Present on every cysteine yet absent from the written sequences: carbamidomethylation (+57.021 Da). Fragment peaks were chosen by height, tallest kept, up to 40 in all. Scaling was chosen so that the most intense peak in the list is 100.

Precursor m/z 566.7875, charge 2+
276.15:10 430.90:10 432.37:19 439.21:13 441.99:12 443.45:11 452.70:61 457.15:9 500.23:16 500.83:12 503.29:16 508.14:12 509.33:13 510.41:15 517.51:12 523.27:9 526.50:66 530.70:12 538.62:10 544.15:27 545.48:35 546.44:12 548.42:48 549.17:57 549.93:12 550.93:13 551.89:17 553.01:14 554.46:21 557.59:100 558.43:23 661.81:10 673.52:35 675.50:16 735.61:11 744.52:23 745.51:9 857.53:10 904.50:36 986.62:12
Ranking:
- LDCAQLK[Formyl]EK - highly likely, 90%
Modifications: formylation on K7
Elemental formula: C47H81N13O17S
Theoretical neutral mass: 1131.5594 Da
Mass error: +0.9 ppm
Intensity explained: 43%
Bond coverage: 8 of 8
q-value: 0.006
Order not fixed by the main ion series: none
Marked peaks:
| m/z | ion |
|---|---|
| 276.15 | y2 +EK |
| 432.37 | y3 +K[Formyl] |
| 545.48 | y4 +L |
| 673.52 | y5 +Q |
| 744.52 | y6 +A |
| 904.50 | y7 +C |
| 452.70 | y7++ |
| 510.41 | y8++ +D |
| 857.53 | b7 |
| 986.62 | b8 +E |
| 557.59 | precursor-H2O++ |
| 546.44 | y4 isotope |
| 745.51 | y6 isotope |

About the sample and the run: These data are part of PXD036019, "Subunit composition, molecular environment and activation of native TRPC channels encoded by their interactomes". Organisms in this study: Mus musculus and Rattus norvegicus. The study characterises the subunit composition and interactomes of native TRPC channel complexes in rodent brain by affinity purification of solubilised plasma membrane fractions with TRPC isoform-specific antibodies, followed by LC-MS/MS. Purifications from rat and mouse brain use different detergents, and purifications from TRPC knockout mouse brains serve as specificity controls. Experimental condition: material: brain plasma membrane-enriched fraction; extract: solubilised in ComplexioLyte CL-91. The peptides result from digestion with trypsin. Fragmentation technique: CID. Fragment m/z values are accurate only to about 0.5.